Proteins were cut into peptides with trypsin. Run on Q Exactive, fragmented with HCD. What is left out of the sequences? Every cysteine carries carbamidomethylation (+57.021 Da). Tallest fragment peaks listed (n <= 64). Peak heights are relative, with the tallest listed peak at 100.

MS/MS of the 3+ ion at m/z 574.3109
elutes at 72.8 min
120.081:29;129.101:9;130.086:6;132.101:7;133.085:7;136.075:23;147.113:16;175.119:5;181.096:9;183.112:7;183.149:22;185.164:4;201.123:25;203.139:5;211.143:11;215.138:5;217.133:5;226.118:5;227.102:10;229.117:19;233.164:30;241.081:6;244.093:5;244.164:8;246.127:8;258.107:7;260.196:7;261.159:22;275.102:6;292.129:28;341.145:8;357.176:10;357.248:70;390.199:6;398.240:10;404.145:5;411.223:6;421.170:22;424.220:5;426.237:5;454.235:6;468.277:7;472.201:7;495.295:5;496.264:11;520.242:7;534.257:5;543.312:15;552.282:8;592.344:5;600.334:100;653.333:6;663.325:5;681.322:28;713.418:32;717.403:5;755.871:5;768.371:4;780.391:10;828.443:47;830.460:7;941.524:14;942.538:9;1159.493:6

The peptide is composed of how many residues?
Residues: 15.

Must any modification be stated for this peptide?
No, nothing to report.

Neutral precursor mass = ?
Multiplying (m/z − 1.00728) by 3 gives a neutral mass of 1719.911 Da.

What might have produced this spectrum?
  FIYQEVIDLGGEPIK: secure, 99%

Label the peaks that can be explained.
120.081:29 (immonium F);129.101:9 (y1-H2O);130.086:6 (y1-NH3);132.101:7 (n/a);133.085:7 (n/a);136.075:23 (immonium Y);147.113:16 (y1);175.119:5 (n/a);181.096:9 (n/a);183.112:7 (n/a);183.149:22 (internal PI-CO);185.164:4 (n/a);201.123:25 (internal EV-CO);203.139:5 (n/a);211.143:11 (internal PI);215.138:5 (n/a);217.133:5 (n/a);226.118:5 (n/a);227.102:10 (internal EP);229.117:19 (internal EV);233.164:30 (a2);241.081:6 (n/a);244.093:5 (internal GGE);244.164:8 (n/a);246.127:8 (n/a);258.107:7 (internal QE);260.196:7 (y2);261.159:22 (b2);275.102:6 (n/a);292.129:28 (internal YQ);341.145:8 (internal GGEP);357.176:10 (internal QEV);357.248:70 (y3);390.199:6 (n/a);398.240:10 (n/a);404.145:5 (n/a);411.223:6 (n/a);421.170:22 (internal YQE);424.220:5 (b3);426.237:5 (n/a);454.235:6 (n/a);468.277:7 (y4-H2O);472.201:7 (n/a);495.295:5 (n/a);496.264:11 (n/a);520.242:7 (internal YQEV);534.257:5 (internal IYQE);543.312:15 (y5);552.282:8 (b4);592.344:5 (n/a);600.334:100 (y6);653.333:6 (n/a);663.325:5 (n/a);681.322:28 (b5);713.418:32 (y7);717.403:5 (n/a);755.871:5 (n/a);768.371:4 (n/a);780.391:10 (b6);828.443:47 (y8);830.460:7 (n/a);941.524:14 (y9);942.538:9 (n/a);1159.493:6 (n/a)